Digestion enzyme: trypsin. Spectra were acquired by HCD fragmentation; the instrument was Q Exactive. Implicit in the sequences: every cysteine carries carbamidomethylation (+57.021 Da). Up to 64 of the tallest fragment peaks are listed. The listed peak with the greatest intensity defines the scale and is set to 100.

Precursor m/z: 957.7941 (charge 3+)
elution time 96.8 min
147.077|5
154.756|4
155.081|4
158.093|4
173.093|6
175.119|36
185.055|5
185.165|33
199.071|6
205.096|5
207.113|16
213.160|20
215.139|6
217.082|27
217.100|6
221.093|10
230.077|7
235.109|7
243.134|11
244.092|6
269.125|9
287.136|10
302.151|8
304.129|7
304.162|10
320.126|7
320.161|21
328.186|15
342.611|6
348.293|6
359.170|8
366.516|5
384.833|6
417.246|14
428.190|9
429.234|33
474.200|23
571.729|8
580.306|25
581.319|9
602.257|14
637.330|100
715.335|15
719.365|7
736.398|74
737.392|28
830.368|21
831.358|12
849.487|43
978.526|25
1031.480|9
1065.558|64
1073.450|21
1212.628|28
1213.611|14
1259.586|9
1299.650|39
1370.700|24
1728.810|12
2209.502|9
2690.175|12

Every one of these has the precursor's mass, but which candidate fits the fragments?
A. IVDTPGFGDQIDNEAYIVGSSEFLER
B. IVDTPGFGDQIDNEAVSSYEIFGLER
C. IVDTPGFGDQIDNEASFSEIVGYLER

IVDTPGFGDQIDNEASFSEIVGYLER, listed as C.

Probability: 99%
Ion assignments: 155.081 -> int PG | 158.093 -> y1-NH3 | 175.119 -> y1 | 185.165 -> a2 | 199.071 -> int DT-H2O | 205.096 -> int GF | 207.113 -> int SF-CO | 213.160 -> b2 | 215.139 -> int EI-CO | 217.082 -> int DT | 221.093 -> int GY | 230.077 -> int DN | 235.109 -> int SF | 243.134 -> int EI | 244.092 -> int DQ | 287.136 -> y2-NH3 | 302.151 -> int PGF | 304.162 -> y2 | 320.126 -> int FGD | 320.161 -> int VGY | 328.186 -> b3 | 359.170 -> int PGFG | 417.246 -> y3 | 429.234 -> b4 | 474.200 -> int PGFGD | 580.306 -> y4 | 602.257 -> int PGFGDQ | 637.330 -> y5 | 719.365 -> y6-NH3 | 736.398 -> y6 | 849.487 -> y7 | 978.526 -> y8 | 1065.558 -> y9 | 1212.628 -> y10 | 1299.650 -> y11 | 1370.700 -> y12 | 1728.810 -> y15